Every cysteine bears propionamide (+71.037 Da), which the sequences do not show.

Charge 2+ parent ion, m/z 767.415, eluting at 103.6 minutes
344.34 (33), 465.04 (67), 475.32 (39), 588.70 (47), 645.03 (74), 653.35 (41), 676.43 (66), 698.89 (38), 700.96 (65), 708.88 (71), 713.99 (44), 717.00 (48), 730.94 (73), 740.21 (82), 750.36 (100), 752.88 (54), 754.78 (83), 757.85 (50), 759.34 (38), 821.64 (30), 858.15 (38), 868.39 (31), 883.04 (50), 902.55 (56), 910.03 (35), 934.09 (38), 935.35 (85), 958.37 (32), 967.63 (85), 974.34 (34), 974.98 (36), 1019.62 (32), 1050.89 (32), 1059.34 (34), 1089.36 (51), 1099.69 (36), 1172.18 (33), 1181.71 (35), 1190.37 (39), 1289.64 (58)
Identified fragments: b3 (344.34), y4 (475.32), y9 (974.34), b10 (1059.34), y10 (1089.36), y11 (1190.37), y12 (1289.64)
Candidate sequences:
#1 MIVTDLDGTLLNTK, probability 99%
PTMs: none
Calculated monoisotopic mass: 1532.8120 Da
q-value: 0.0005
Protein: HAD family phosphatase (CPZ25_009635, A0A2A5T8G3)
Species: Eubacterium maltosivorans
Measured neutral mass: 1532.815 Da
Order not shown by the fragments: M1-I2, L6-L10, L11-K14

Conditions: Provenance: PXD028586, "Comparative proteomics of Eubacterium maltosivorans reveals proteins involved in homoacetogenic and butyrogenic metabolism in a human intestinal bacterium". The sample under study is from Eubacterium maltosivorans. Eubacterium maltosivorans, a human intestinal acetogen, was grown on lactate plus acetate, on H2/CO2, or on glucose to find proteins involved in lactate use and in the Wood-Ljungdahl pathway. Cell proteomes from each growth condition (three biological replicates each) were compared. The sample: material: cells; time: late exponential phase. Enzymatic digestion was performed using trypsin. The instrument was LTQ Orbitrap, and the fragmentation method was CID. Fragments were measured at unit resolution, so match them within 0.5 m/z.